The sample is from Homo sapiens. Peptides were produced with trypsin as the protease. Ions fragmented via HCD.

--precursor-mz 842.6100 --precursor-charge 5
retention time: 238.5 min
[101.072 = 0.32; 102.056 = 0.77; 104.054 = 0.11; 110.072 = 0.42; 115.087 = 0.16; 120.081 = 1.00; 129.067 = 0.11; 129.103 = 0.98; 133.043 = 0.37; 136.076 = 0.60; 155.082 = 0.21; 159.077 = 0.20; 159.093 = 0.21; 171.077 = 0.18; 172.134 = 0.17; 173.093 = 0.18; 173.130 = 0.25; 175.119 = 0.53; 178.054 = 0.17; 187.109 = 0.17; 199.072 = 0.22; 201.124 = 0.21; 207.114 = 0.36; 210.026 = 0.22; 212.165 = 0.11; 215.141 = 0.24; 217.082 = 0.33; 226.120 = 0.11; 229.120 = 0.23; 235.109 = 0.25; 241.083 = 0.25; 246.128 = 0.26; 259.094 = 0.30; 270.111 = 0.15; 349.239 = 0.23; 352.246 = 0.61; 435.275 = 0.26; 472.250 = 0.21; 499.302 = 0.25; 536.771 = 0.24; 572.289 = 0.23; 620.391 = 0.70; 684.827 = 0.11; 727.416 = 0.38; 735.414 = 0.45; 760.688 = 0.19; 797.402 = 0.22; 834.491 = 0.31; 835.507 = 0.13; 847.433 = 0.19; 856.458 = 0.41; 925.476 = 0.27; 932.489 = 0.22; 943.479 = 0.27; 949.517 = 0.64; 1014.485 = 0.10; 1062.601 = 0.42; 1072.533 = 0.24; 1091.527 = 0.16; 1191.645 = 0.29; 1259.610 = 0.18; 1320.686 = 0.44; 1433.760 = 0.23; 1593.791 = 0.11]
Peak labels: 175.119 (y1 +R), 435.275 (y3 +FI), 620.391 (y5 +GK), 735.414 (y6 +D), 834.491 (y7 +V), 949.517 (y8 +D), 1062.601 (y9 +I), 1191.645 (y10 +E), 1320.686 (y11 +E), 1433.760 (y12 +I), 1593.791 (y13 +C[Carbamidomethyl]), 797.402 (y13^2+), 499.302 (b4), 727.416 (b6 +VE), 856.458 (b7 +E), 472.250 (b8^2+ +S), 1072.533 (b9 +E), 536.771 (b9^2+), 572.289 (b10^2+ +A), 932.489 (y8-NH3), 925.476 (b8-H2O), 155.082 (int AT-H2O), 159.077 (int AS), 173.093 (int AT), 173.130 (int SI-CO), 187.109 (int SV), 199.072 (int ES-H2O), 201.124 (int SI), 217.082 (int ES), 229.120 (int VE), 241.083 (int EE-H2O), 259.094 (int EE), 102.056 (immonium E), 110.072 (immonium H), 120.081 (immonium F), 133.043 (immonium C(cam))
Top candidate: KRVDVEESEASSSVSISHSASATGN[Deamidated]VC[Carbamidomethyl]IEEIDVDGKFIR - 85%
Elemental formula: C175H286N50O68S | Backbone bonds with an ion: 17 of 38 | Precursor neutral mass: 4208.014 Da | Residues whose order the peaks leave open: K1-D4, V5-E6, S11-V26, G35-K36, F37-I38